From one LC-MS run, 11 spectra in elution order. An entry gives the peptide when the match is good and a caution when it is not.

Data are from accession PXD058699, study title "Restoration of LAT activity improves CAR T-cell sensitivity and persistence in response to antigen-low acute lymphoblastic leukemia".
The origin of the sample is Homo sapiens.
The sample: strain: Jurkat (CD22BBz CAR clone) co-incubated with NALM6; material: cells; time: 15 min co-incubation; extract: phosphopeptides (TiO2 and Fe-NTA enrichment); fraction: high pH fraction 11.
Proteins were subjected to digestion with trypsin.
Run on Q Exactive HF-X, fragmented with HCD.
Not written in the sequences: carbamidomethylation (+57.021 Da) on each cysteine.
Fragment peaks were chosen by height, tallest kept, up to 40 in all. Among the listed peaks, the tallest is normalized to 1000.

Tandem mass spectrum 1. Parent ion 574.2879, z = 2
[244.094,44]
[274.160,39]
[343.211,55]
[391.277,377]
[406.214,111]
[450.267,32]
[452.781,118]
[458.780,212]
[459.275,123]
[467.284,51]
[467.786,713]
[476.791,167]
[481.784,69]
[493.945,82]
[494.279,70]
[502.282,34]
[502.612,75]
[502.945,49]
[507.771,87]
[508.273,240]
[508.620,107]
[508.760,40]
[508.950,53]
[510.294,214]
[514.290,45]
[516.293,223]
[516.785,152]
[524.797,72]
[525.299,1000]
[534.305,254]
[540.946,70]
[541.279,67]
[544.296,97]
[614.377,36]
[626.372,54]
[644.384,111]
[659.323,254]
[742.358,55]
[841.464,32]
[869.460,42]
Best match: DQR[+6.0201]PSS[+79.9663]PIR[+6.0201] (90%); or DQR[+6.0201]PS[+79.9663]SPIR[+6.0201] (5%)
The site of the modification is ambiguous.
Calculated monoisotopic mass: 1146.5585 Da
Peak identities, taking the likeliest candidate:
244.094 b2
391.277 y3
406.214 b3
467.786 y8-H3PO4^2
507.771 y8-H2O^2
525.299 precursor-H3PO4^2
644.384 y6-H3PO4
659.323 b6-H3PO4
742.358 y6
869.460 b8-H3PO4

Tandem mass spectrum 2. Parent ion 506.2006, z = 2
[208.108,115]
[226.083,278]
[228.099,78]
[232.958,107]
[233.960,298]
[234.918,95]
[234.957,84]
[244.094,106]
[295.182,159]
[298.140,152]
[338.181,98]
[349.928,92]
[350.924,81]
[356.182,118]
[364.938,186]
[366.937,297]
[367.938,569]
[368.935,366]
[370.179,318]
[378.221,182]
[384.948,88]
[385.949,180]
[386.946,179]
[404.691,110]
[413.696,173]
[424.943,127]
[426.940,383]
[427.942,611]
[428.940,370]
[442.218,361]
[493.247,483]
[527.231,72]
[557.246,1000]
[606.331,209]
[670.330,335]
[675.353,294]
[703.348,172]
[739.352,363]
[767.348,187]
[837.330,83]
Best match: SSS[+79.9663]LDM[+15.9949]NR[+6.0201] (99%)
Calculated monoisotopic mass: 1010.3836 Da
Peak identities:
244.094 b3-H3PO4
295.182 y2
370.179 y6-H3PO4^2
378.221 y3-CH4SO
413.696 y7-H3PO4^2
442.218 y3
493.247 y4-CH4SO
557.246 y4
606.331 y5-CH4SO
670.330 y5
739.352 y6-H3PO4
837.330 y6

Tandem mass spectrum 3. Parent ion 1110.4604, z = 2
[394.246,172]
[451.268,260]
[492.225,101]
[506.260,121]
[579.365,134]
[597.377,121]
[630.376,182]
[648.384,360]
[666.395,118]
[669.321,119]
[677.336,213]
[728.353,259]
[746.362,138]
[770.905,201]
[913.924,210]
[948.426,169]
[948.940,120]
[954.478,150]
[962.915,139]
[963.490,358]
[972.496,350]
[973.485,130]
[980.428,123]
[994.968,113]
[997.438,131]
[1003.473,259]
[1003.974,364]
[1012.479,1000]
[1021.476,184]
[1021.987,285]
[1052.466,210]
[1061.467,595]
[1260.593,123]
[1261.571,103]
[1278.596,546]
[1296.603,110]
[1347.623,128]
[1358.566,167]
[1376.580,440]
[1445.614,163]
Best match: KS[+79.9663]PVGKS[+79.9663]PPSTGS[+79.9663]TYGSSQK (40%); or KS[+79.9663]PVGKS[+79.9663]PPS[+79.9663]TGSTYGSSQK (15%); or KS[+79.9663]PVGKS[+79.9663]PPSTGST[+79.9663]YGSSQK (15%); or KS[+79.9663]PVGKS[+79.9663]PPST[+79.9663]GSTYGSSQK (15%)
The site of the modification is ambiguous.
Peak identities, taking the likeliest candidate:
394.246 b4-H3PO4
451.268 b5-H3PO4
492.225 b4
506.260 y5
579.365 b6-H3PO4
669.321 y6
677.336 b6
746.362 b7-H3PO4
913.924 y18-H3PO4^2
962.915 y18^2
1061.467 precursor-H3PO4^2
1278.596 y13-H3PO4
1358.566 y13-H2O
1376.580 y13
1445.614 y14-H3PO4

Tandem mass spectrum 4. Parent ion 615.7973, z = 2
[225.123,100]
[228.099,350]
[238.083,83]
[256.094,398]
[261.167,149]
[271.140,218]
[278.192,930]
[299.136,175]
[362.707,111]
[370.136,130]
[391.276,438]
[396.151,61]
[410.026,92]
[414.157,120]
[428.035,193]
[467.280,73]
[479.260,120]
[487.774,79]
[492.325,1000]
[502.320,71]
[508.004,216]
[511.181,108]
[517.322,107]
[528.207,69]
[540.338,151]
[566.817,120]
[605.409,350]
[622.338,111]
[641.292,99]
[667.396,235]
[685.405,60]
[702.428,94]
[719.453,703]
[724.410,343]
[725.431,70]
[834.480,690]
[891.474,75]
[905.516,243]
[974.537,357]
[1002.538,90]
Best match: SAS[+79.9663]ADNLTLPR[+6.0201] (95%)
Calculated monoisotopic mass: 1229.5749 Da
Peak identities:
228.099 b3-H3PO4
261.167 y2-NH3
278.192 y2
299.136 b4-H3PO4
391.276 y3
487.774 y9-H3PO4^2
492.325 y4
528.207 b6-H3PO4
605.409 y5
641.292 b7-H3PO4
702.428 y6-NH3
719.453 y6
834.480 y7
905.516 y8
974.537 y9-H3PO4

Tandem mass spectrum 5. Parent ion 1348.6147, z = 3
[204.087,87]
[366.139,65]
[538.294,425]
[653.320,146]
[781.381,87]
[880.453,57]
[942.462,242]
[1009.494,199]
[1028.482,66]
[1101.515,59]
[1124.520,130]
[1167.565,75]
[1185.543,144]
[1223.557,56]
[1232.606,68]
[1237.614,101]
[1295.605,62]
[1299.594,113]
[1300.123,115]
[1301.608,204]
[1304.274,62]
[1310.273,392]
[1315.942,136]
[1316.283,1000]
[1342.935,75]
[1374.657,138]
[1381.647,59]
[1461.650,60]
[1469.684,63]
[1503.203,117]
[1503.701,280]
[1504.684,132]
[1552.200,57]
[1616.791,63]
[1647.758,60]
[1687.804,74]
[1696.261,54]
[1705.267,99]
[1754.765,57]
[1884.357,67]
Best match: K[+4.0251]ELNSNHDGADETS[+79.9663]EK[+4.0251]EQQEAIEHIDEVQNEIDR[+6.0201] (40%); or K[+4.0251]ELNSNHDGADET[+79.9663]SEK[+4.0251]EQQEAIEHIDEVQNEIDR[+6.0201] (15%)
The site of the modification is ambiguous.
Peak identities, taking the likeliest candidate:
538.294 y4
942.462 b8
1185.543 b11
1315.942 precursor-H3PO4^3
1342.935 precursor-NH3^3
1469.684 b26-H3PO4^2
1647.758 b29-H3PO4^2

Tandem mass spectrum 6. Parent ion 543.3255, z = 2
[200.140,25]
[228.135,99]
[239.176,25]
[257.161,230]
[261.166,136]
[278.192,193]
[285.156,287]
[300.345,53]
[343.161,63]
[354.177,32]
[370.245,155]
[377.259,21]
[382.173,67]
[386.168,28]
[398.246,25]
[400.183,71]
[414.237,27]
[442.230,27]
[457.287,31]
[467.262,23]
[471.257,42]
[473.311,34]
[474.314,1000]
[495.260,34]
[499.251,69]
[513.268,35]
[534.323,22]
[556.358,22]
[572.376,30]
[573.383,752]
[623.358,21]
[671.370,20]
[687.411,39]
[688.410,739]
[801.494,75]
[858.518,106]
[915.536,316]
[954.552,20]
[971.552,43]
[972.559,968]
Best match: IGGGIDVPVPR[+6.0201] (99%)
Calculated monoisotopic mass: 1084.6336 Da
Peak identities:
200.140 a3
228.135 b3
257.161 a4
261.166 y2-NH3
278.192 y2
285.156 b4
343.161 GGID internal
377.259 y3
457.287 y4-NH3
474.314 y4
495.260 b6-H2O
513.268 b6
534.323 precursor-H2O^2
556.358 y5-NH3
573.383 y5
688.410 y6
801.494 y7
858.518 y8
915.536 y9
954.552 y10-H2O
972.559 y10

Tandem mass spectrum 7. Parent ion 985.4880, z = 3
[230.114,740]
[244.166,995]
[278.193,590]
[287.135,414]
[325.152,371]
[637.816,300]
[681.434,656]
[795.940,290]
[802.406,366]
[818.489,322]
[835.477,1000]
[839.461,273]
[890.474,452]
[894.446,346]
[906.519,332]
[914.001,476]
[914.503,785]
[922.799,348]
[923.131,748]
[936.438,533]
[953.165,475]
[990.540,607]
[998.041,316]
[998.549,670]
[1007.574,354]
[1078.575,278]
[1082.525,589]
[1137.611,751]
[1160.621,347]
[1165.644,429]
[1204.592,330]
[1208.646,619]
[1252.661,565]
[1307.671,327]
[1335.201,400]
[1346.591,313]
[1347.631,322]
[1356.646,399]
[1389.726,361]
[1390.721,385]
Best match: STPSSSVRPNS[+79.9663]PSPTALAFGDHPIVQPK (70%); or STPSSSVRPNSPS[+79.9663]PTALAFGDHPIVQPK (5%)
The site of the modification is ambiguous.
Peak identities, taking the likeliest candidate:
244.166 y2
681.434 y6
795.940 y15^2
802.406 b8
818.489 y7
839.461 y16^2
922.799 y26^3
923.131 y26^3 iso1
990.540 y9
1082.525 b11-H3PO4
1137.611 y10
1208.646 y11
1346.591 b13-H2O
1347.631 b26-NH3^2

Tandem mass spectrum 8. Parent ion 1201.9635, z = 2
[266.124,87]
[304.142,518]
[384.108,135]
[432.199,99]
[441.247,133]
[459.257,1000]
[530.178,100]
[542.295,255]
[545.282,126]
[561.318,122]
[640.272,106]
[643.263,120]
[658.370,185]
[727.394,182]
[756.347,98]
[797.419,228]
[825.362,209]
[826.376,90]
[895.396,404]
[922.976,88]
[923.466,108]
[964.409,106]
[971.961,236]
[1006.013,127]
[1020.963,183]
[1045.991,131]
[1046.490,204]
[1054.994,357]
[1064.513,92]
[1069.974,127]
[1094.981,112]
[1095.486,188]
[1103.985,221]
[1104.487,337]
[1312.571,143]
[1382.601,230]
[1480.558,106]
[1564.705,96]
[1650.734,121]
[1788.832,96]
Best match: S[+79.9663]PHQLLS[+79.9663]PSSFS[+79.9663]PSAT[+79.9663]PSQK (90%); or S[+79.9663]PHQLLS[+79.9663]PSS[+79.9663]FSPSAT[+79.9663]PSQK (5%)
The site of the modification is ambiguous.
Calculated monoisotopic mass: 2401.9035 Da
Peak identities, taking the likeliest candidate:
266.124 HQ internal
304.142 b3-H3PO4
384.108 b3-H2O
432.199 b4-H3PO4
441.247 y4-H2O
459.257 y4
530.178 b4
542.295 y5-H3PO4
545.282 b5-H3PO4
640.272 y5
643.263 b5
658.370 b6-H3PO4
756.347 b6
797.419 y8-H3PO4
825.362 b7-H3PO4
895.396 y8
964.409 y9-H3PO4
1382.601 y13-H3PO4

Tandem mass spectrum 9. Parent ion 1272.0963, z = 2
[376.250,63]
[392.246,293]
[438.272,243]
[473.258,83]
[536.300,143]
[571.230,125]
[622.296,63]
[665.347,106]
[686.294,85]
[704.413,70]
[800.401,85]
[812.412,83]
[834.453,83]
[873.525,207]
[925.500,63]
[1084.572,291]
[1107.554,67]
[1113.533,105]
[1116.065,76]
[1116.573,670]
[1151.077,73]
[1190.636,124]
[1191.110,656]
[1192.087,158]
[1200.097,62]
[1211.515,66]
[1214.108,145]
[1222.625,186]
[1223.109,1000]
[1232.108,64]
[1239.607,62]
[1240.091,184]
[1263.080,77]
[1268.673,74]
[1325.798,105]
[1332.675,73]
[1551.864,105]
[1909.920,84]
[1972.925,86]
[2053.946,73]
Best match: SGS[+79.9663]PR[+6.0201]PTEPTDFLM[+15.9949]LFEGSPSGK[+4.0251] (85%)
Calculated monoisotopic mass: 2542.1696 Da
Peak identities:
392.246 y4
473.258 b5-H3PO4
536.300 y6
571.230 b5
665.347 y7
800.401 b8-H3PO4
812.412 y8
925.500 y9
1084.572 y20-CH4SO^2
1107.554 y20-H2O^2
1113.533 b11-H3PO4
1116.573 y20^2
1151.077 y21-H3PO4^2
1211.515 b11
1223.109 precursor-H3PO4^2
1240.091 precursor-CH4SO^2
1263.080 precursor-H2O^2
1332.675 y12
1909.920 b17-H3PO4
1972.925 y18
2053.946 b19-H3PO4

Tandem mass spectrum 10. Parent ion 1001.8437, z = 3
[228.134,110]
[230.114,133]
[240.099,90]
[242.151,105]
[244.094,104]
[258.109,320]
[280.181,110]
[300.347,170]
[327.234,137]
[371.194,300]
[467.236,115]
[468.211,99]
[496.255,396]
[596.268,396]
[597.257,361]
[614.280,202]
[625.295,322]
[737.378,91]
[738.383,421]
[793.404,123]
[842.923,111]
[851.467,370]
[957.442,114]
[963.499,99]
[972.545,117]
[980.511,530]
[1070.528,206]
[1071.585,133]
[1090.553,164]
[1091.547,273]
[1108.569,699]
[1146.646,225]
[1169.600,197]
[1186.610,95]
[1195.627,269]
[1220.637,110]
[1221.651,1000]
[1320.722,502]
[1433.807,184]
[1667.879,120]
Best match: QELNEPPK[+4.0251]QS[+79.9663]TSFLVLQEILESEEK[+4.0251] (40%); or QELNEPPK[+4.0251]QSTS[+79.9663]FLVLQEILESEEK[+4.0251] (40%); or QELNEPPK[+4.0251]QST[+79.9663]SFLVLQEILESEEK[+4.0251] (20%)
The site of the modification is ambiguous.
Peak identities, taking the likeliest candidate:
228.134 LN internal
230.114 a2
240.099 b2-H2O
242.151 LQ internal
244.094 NE internal
258.109 b2
280.181 y2
327.234 PPK[+4.0251] internal
371.194 b3
468.211 b4-NH3
496.255 y4
596.268 b5-H2O
597.257 b5-NH3
614.280 b5
625.295 y5
738.383 y6
851.467 y7
980.511 y8
1090.553 y9-H2O
1091.547 y9-NH3
1108.569 y9
1186.610 y20-H2O^2
1195.627 y20^2
1221.651 y10
1320.722 y11
1433.807 y12

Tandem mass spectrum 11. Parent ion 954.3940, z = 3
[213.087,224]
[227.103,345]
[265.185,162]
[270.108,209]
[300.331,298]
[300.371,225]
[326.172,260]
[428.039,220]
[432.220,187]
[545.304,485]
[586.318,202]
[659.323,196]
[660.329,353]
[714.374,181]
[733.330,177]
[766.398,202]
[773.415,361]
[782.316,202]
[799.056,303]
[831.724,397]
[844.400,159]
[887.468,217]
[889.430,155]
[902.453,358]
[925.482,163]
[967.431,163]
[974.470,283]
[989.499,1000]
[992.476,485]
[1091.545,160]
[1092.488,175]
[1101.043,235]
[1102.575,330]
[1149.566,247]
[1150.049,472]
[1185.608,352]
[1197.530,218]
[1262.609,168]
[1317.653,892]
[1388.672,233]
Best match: DGPPS[+79.9663]ALGS[+79.9663]RES[+79.9663]LAT[+79.9663]LSELDLGAER (75%)
Peak identities:
270.108 b3
432.220 y4
545.304 y5
660.329 y6
773.415 y7
902.453 y8
989.499 y9
1102.575 y10
1185.608 y11-H3PO4